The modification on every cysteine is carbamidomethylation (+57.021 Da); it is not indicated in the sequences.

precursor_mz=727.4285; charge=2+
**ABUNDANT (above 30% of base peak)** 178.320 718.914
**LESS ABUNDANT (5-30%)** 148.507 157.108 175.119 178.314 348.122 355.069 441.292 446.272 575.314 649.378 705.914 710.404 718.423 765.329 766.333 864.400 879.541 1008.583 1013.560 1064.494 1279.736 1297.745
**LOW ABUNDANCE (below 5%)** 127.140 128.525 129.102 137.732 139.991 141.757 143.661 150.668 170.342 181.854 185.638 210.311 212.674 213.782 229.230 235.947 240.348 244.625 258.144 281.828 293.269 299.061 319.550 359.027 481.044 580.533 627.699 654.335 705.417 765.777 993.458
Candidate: RGVKPVLEEGLTR
Certainty: 0.90
Modified residues: none | Molecular formula: C63H112N20O19 | Precursor neutral mass: 1452.842 Da | Order not fixed by the main ion series: G2-K4, P5-E8, G10-T12
Fragment annotation: 175.119: y1, 446.272: y4, 575.314: y5, 1013.560: y9, 1297.745: y12, 649.378: y12^2, 441.292: b4, 879.541: b8, 1008.583: b9, 1279.736: b12, 157.108: y1-H2O, 718.423: parent-H2O^2, 718.914: parent-NH3^2

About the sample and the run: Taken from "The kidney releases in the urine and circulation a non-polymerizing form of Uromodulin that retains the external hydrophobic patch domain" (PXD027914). Recorded for this sample: organism: Homo sapiens; method: Orbitrap Fusion Lumos, trypsin digest, EThcD. The protein sample was treated with trypsin for digestion. MS/MS fragmentation: HCD.